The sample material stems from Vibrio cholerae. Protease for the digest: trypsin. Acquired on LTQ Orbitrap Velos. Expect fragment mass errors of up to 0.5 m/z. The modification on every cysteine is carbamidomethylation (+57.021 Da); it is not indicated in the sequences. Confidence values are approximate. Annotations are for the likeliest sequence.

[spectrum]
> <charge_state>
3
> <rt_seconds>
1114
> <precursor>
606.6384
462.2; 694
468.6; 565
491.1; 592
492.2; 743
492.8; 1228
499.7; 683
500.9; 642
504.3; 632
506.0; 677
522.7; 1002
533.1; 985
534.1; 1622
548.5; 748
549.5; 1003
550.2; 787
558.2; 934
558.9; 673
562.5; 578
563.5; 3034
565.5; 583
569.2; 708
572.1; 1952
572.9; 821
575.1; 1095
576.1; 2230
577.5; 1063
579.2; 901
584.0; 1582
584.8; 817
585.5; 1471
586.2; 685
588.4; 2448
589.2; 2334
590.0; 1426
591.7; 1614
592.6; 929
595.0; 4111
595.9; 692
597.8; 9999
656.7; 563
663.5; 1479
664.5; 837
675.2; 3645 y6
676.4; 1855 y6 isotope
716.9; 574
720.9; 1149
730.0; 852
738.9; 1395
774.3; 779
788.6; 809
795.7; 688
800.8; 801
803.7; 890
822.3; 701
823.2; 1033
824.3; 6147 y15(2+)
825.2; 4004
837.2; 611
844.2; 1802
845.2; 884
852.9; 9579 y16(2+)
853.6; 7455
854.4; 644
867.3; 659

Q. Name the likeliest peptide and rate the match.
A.
#1 IGGDYIHSNSVVTDVNK 98%

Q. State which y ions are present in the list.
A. y6, y15 and y16.

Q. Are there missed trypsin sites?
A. There are none.

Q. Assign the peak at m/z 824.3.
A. m/z 824.3 = y15(2+); the last 15 residues (GDYIHSNSVVTDVNK), charge 2+.